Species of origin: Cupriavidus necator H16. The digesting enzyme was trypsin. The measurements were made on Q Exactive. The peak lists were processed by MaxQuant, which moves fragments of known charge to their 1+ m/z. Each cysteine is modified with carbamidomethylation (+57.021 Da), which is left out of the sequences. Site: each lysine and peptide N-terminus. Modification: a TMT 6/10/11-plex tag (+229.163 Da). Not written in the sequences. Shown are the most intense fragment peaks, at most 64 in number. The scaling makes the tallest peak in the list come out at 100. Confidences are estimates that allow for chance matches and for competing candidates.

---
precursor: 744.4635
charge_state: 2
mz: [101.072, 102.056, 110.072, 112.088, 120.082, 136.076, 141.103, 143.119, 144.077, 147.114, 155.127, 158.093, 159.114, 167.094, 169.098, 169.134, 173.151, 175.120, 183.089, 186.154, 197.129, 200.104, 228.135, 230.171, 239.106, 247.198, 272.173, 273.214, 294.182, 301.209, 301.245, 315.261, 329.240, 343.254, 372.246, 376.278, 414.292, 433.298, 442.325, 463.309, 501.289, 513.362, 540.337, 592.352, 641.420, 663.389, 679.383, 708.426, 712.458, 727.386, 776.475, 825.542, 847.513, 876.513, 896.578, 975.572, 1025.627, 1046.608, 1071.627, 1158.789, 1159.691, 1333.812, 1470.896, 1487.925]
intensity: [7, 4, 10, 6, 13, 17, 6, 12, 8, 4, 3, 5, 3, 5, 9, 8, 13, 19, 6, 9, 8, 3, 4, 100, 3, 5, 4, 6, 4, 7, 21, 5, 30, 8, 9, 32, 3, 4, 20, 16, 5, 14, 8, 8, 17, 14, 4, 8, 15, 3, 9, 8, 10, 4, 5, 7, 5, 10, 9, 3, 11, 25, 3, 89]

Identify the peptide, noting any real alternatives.
VLAQAIAESK
How sure: 99%

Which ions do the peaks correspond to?
  101.072 imm Q
  102.056 imm E
  230.171 intact tag
  301.245 a_1
  329.240 b_1
  376.278 y_1
  442.325 b_2
  463.309 y_2
  513.362 b_3
  592.352 y_3
  641.420 b_4
  663.389 y_4
  712.458 b_5
  776.475 y_5
  825.542 b_6
  847.513 y_6
  896.578 b_7
  975.572 y_7
  1025.627 b_8
  1046.608 y_8
  1159.691 y_9
  1487.925 p